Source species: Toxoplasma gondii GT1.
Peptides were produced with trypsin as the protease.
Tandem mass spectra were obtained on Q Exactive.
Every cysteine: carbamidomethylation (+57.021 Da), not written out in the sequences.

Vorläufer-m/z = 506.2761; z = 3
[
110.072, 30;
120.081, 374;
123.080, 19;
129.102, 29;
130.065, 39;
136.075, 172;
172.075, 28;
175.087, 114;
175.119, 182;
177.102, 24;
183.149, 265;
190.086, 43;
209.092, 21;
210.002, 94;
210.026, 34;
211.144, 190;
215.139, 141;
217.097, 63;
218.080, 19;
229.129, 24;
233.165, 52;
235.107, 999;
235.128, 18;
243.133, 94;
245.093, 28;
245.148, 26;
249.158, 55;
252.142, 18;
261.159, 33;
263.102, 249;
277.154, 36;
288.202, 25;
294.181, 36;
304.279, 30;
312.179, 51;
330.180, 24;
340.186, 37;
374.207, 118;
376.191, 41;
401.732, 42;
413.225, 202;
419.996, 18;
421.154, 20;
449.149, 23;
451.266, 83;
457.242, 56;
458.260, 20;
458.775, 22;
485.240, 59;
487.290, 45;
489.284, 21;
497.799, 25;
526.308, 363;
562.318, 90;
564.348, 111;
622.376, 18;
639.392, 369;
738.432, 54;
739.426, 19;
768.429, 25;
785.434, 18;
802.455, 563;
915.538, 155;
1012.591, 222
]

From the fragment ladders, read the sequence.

The precursor at m/z 506.2761 with charge 3+ has a neutral mass of 1515.806 Da.

The y series is read from the C-terminus and starts from water plus a proton (19.018):
y1 175.119: +156.101 = R
y2 312.179: +137.060 = H
y3 413.225: +101.046 = T
y4 526.308: +113.083 = L/I
y5 639.392: +113.084 = L/I
y6 802.455: +163.063 = Y
y7 915.538: +113.083 = L/I
y8 1012.591: +97.053 = P
Final y -> MH+: 504.22 = a gap, left open

These steps get as far as {504.22}PLYLLTHR, leaving the gaps open. L = Leu or Ile.

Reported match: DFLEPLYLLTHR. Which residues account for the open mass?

The gap of 504.22 is DFLE, calculated 504.222.
The whole peptide comes to 1515.809 Da, against 1515.806 measured.

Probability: 0.99
Fragment matches:
  110.07 H immonium
  120.08 F immonium
  136.08 Y immonium
  175.12 y(1)
  183.15 internal-PL-28
  211.14 internal-PL
  215.14 internal-LT
  233.17 internal-FL-28
  235.11 a(2)
  243.13 internal-LE
  245.09 b(2)-18
  249.16 internal-LY-28
  261.16 internal-FL
  263.10 b(2)
  277.15 internal-LY
  312.18 y(2)
  340.19 internal-LEP
  374.21 internal-PLY
  401.73 y(6)(2+)
  413.23 y(3)
  487.29 internal-PLYL
  497.80 y(8)-18(2+)
  526.31 y(4)
  562.32 y(9)-18(2+)
  639.39 y(5)
  785.43 y(6)-17
  802.46 y(6)
  915.54 y(7)
  1012.59 y(8)